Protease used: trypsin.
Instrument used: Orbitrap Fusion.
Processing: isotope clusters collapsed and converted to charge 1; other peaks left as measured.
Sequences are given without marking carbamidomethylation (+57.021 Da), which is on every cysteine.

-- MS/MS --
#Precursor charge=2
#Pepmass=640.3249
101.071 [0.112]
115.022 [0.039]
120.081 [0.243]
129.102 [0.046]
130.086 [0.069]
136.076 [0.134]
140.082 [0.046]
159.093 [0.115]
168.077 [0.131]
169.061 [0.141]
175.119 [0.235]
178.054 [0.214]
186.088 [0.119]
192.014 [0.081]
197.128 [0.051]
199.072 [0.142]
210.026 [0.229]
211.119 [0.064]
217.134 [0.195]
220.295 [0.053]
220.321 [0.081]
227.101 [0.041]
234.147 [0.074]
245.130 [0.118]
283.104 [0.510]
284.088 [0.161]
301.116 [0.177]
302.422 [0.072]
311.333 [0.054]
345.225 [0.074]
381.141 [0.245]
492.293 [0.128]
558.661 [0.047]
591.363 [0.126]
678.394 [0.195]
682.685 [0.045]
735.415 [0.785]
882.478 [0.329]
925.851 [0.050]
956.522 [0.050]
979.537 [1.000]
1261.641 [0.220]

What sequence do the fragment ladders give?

The 2+ precursor at m/z 640.3249 corresponds to a neutral mass of 1278.635 Da.

Starting from water plus a proton (19.018), the y series reads from the C-terminus:
y1 175.119: +156.101 = R
y3 345.225: +170.106 = a gap that may be A + V, or G + L/I (this step gives no order)
y4 492.293: +147.068 = F
y5 591.363: +99.070 = V
y6 678.394: +87.031 = S
y7 735.415: +57.021 = G
y8 882.478: +147.063 = F
y9 979.537: +97.059 = P
Delta mass, final y ion to intact peptide (MH+): 300.11 = a gap that may be H + Y, or N + W (this step gives no order)

b-ion series, N-terminus onward, starting at 1.007 (a proton):
b2 186.088: +185.081 = a gap that may be A + N, or G + Q (this step gives no order)
b3 301.116: +115.028 = D

That gives [185.081 Da]DPFGSVF[170.106 Da]R; these steps do not settle the rest.

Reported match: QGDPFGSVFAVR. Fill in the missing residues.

185.081 Da is QG, whose residues add up to 185.080.
170.106 Da is AV, whose residues add up to 170.106.
Its calculated mass is 1278.636 Da, and the precursor gives 1278.635.

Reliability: firm
Labelled peaks:
175.119,y1
345.225,y3
492.293,y4
591.363,y5
678.394,y6
735.415,y7
882.478,y8
979.537,y9
186.088,b2
301.116,b3
168.077,b2-H2O
169.061,b2-NH3
283.104,b3-H2O
284.088,b3-NH3
381.141,b4-NH3
101.071,a1
217.134,internal-PF-CO
245.130,internal-PF
120.081,imm. F